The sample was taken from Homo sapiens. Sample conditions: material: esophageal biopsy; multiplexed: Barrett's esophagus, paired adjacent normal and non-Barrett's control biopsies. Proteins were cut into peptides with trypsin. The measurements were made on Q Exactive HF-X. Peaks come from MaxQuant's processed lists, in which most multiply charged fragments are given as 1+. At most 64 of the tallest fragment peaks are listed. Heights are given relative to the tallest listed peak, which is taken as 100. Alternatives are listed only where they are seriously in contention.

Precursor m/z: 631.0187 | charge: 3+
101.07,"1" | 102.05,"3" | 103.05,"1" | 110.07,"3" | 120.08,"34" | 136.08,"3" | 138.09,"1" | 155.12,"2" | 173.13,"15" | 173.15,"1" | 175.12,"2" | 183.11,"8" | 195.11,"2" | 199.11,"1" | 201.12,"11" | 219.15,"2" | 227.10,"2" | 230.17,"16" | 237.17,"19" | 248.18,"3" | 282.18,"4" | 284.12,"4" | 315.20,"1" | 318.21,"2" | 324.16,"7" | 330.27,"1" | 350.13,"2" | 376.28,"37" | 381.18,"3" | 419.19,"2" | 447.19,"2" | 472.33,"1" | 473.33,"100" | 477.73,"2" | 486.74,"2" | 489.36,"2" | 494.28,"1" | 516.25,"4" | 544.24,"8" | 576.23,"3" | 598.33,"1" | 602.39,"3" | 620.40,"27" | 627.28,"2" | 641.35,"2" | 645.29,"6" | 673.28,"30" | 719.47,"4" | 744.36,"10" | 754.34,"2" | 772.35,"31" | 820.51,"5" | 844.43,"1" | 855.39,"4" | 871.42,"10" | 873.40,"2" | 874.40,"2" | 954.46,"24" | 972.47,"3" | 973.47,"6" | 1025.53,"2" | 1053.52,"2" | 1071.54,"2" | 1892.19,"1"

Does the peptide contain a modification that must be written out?
Yes. Modification entry: a TMT 6/10/11-plex tag on K15.

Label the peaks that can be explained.
376.28 y1+ | 473.33 y2+ | 237.17 y2++ | 620.40 y3+ | 719.47 y4+ | 820.51 y5+ | 201.12 b2+ | 744.36 b7+ | 873.40 b8+ | 972.47 b9+ | 1071.54 b10+ | 602.39 y3-H2O+ | 183.11 b2-H2O+ | 855.39 b8-H2O+ | 954.46 b9-H2O+ | 1053.52 b10-H2O+ | 173.13 a2+ | 195.11 int. PP | 199.11 int. TP | 227.10 int. PE | 284.12 int. PEG | 324.16 int. PPE | 350.13 int. EGY | 381.18 int. PPEG | 447.19 int. PEGY | 544.24 int. PPEGY | 576.23 int. PEGYE | 673.28 int. PPEGYE | 102.05 Imm-E | 120.08 Imm-F | 136.08 Imm-Y | 230.17 intact tag

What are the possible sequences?
VTPPEGYEVVTVFPK[TMT6plex]
Confidence: 99%

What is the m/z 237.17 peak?
The peak at m/z 237.17 is the ion y2++, which here means the last 2 residues (PK), charge 2+.

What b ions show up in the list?
b2, b7, b8, b9 and b10.

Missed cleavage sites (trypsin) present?
Missed cleavages: none.

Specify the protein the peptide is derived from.
PDZ and LIM domain protein 1 (PDLIM1, O00151), residues 315 to 329.